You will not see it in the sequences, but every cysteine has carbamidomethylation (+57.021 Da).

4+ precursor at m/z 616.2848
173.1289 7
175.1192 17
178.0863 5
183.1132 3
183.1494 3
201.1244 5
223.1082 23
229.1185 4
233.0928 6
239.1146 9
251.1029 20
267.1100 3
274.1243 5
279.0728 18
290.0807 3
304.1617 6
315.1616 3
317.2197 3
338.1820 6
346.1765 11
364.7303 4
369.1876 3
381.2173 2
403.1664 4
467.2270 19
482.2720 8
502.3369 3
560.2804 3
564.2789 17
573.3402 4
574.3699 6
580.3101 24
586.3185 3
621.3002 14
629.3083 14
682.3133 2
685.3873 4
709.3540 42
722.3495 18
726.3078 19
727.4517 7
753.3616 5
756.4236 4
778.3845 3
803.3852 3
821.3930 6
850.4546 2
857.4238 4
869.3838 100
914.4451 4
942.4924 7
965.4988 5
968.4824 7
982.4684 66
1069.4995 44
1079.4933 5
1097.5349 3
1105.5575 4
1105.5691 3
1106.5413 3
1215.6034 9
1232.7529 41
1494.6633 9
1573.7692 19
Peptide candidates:
- THGVDTDYPLEHEFVTGPEYR	99%
PTMs: none
Elemental formula: C110H156N28O37
Calculated mass: 2461.1186 Da
Error: -3.5 ppm
Explained intensity: 23%
Cleavages seen: 12 of 20
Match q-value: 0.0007
Residues whose order the peaks leave open: T1-H2, G3-D7, P9-L10, E11-H12, F14-V15
Peaks accounted for:
y1	175.1192
b2	239.1146
y2	338.1820
y3	467.2270
y4	564.2789
y5	621.3002
y11 2+	682.3133
y6	722.3495
b7	726.3078
int(PLEHEF)	753.3616
y13-H2O 2+	778.3845
y8	968.4824
y9	1097.5349
b13	1494.6633
y13	1573.7692

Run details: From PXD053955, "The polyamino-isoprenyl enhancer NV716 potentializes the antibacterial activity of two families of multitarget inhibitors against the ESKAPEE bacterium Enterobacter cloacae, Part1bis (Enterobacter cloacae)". Sample source (organism): Enterobacter cloacae. Recorded for this sample: strain: ATCC 23355; material: cell lysate; extract: streptavidin enrichment of click-labelled proteins. The sample was digested using trypsin. These spectra were measured on Q Exactive Plus. The software merged each recognised isotope cluster into one peak at charge 1.